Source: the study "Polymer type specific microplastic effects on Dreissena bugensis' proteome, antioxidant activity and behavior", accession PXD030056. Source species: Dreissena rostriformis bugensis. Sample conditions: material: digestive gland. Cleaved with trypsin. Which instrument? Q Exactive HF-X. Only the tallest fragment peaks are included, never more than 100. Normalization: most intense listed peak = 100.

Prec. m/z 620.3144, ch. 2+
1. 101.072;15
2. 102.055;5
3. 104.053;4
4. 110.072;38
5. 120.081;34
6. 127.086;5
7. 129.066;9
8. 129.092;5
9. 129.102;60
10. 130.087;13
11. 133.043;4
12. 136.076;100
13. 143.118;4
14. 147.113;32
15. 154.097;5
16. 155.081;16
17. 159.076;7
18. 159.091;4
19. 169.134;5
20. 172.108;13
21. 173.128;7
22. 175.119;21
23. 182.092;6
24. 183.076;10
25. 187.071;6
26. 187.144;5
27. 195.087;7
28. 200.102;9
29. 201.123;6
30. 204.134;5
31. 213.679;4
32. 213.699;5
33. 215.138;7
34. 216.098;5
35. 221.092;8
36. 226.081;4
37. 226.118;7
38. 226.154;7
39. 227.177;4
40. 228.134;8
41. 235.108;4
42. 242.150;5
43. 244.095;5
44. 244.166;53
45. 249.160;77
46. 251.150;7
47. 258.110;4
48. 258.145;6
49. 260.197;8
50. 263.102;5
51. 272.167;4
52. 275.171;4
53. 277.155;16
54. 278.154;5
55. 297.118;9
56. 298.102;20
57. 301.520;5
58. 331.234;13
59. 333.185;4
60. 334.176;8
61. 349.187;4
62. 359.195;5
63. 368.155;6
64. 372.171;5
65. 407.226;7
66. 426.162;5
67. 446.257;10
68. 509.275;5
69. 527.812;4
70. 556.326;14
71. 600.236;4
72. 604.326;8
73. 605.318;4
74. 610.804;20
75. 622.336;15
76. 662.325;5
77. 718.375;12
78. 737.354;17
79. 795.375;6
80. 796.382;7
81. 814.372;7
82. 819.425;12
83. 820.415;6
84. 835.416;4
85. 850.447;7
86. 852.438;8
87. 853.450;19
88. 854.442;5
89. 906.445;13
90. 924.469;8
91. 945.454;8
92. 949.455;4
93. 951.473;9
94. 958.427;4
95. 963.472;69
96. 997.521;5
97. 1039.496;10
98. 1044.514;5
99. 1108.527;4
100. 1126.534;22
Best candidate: IYGSTNSADALK
Chance of being right: 99%
Elemental formula: C53H86N14O20 | Calculated mass: 1238.6143 Da | Precursor mass error: -0.0 ppm | Backbone bonds with an ion: 10 of 11 | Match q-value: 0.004 | Neutral mass: 1238.614 Da | Termini: one end was not made by the enzyme
Labelled peaks:
129.102 → y1-H2O
130.087 → y1-NH3
136.076 → Imm-Y
147.113 → y1
249.160 → a2
258.110 → internal ADA
260.197 → y2
277.155 → b2
331.234 → y3
334.176 → b3
446.257 → y4
604.326 → y6
718.375 → y7
819.425 → y8
906.445 → y9
945.454 → y10-H2O
963.472 → y10
1108.527 → y11-H2O
1126.534 → y11